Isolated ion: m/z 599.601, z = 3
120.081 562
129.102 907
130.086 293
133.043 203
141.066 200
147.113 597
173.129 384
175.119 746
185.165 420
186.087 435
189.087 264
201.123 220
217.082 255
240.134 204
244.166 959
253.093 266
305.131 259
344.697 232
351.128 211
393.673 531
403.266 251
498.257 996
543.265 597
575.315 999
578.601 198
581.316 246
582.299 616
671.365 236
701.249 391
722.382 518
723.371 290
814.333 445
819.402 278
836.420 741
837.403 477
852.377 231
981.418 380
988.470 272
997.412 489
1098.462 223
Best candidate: ANAHC(cam)M(ox)LM(ox)NFGDQKK 99%
Modifications: carbamidomethylation on C5, oxidation on M6 and oxidation on M8; Elemental formula: C73H117N23O24S3; Backbone bonds with an ion: 8 of 14; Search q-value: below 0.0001; Measured neutral mass: 1795.781 Da
Assigned peaks: 575.32: y5, 129.10: y1-H2O, 836.42: y7, 147.11: y1, 120.08: F immonium, 722.38: y6, 814.33: b7, 186.09: b2, 701.25: b6, 130.09: y1-NH3, 819.40: y7-NH3, 403.27: y3, 351.13: b6 2+, 133.04: C(cam) immonium

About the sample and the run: The sample derives from Dicentrarchus labrax. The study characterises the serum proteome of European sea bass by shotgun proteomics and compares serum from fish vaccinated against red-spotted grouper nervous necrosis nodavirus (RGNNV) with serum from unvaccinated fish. Conditions of this sample: material: blood serum. The protease used was trypsin. Which instrument? Orbitrap Exploris 480.